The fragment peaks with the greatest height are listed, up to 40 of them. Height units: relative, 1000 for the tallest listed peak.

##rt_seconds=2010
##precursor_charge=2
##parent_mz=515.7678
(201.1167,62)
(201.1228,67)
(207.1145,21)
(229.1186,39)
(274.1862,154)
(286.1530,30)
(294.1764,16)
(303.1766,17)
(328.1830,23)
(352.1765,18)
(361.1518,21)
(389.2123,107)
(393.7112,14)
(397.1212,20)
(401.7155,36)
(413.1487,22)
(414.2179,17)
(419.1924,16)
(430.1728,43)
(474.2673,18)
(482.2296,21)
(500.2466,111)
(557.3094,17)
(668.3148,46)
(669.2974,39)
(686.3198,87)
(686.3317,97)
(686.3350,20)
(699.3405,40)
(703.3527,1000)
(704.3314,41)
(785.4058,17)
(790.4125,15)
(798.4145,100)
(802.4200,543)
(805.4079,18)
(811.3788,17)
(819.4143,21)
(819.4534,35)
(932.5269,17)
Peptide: DIVWQDVR (95%)
Mods: none; Chemical formula: C46H71N13O14; Monoisotopic mass: 1029.5243 Da; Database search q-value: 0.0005; Organism: Caulobacter vibrioides; Observed mass: 1029.521 Da; Order taken from the database: D1-I2, W4-Q5, V7-R8
Fragment assignments: a2 at 201.1228, b2 at 229.1186, y2 at 274.1862, int VW at 286.1530, b3 at 328.1830, y5++ at 352.1765, y3 at 389.2123, y6++ at 401.7155, int WQD at 430.1728, y4-NH3 at 500.2466, y5-NH3 at 686.3198, y5 at 703.3527, y6-NH3 at 785.4058, y6 at 802.4200

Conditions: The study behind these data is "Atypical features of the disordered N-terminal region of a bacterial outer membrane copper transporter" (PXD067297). Sample from Caulobacter vibrioides NA1000. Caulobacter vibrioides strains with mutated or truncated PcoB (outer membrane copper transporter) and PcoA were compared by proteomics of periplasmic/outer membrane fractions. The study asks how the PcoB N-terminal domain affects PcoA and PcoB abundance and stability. Sample conditions: strain: NA1000; medium: PYE. The digesting enzyme was trypsin. MS/MS acquired on timsTOF Pro.